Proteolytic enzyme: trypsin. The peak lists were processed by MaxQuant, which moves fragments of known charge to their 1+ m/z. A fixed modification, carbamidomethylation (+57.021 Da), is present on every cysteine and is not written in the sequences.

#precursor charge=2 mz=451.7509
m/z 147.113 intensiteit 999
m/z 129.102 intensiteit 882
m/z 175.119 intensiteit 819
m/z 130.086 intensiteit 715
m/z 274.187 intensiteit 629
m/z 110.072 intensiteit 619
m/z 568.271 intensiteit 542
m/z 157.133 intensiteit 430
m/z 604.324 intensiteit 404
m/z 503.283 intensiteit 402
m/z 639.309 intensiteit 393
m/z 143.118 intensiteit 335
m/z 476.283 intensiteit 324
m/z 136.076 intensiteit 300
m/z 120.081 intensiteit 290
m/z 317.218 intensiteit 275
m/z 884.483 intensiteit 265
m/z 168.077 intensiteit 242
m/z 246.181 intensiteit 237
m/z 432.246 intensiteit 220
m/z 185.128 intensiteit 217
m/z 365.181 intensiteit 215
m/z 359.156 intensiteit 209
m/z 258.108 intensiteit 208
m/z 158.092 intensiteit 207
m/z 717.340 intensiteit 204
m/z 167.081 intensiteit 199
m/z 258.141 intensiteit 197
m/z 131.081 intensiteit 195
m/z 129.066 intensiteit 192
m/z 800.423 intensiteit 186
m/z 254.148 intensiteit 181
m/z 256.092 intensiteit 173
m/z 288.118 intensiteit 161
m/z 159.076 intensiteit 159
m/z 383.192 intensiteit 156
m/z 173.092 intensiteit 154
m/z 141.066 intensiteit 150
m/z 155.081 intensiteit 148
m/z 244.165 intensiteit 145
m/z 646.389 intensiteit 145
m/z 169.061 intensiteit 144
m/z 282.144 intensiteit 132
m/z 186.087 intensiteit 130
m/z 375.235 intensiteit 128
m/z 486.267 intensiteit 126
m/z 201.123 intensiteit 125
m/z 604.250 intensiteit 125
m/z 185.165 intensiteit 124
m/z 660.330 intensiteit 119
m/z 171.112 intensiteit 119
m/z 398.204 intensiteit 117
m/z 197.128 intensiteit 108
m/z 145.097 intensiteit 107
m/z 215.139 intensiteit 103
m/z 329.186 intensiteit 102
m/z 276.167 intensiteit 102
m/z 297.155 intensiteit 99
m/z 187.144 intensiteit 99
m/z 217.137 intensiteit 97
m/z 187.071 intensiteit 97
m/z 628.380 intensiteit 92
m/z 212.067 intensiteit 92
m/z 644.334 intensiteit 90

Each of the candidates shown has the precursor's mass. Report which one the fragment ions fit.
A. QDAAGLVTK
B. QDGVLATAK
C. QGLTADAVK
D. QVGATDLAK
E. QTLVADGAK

Which one? C, QGLTADAVK. Tally of matched b and y ions: 1 for A, 1 for B, 7 for C, 1 for D and 1 for E.

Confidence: 0.99
Peak assignments:
  129.102 y1-H2O+
  130.086 y1-NH3+
  147.113 y1+
  158.092 a2+
  168.077 b2-H2O+
  169.061 b2-NH3+
  186.087 b2+
  246.181 y2+
  258.108 internal ADA
  282.144 b3-NH3+
  288.118 internal TAD
  317.218 y3+
  359.156 internal TADA
  383.192 b4-NH3+
  432.246 y4+
  503.283 y5+
  568.271 b6-H2O+
  604.324 y6+
  639.309 b7-H2O+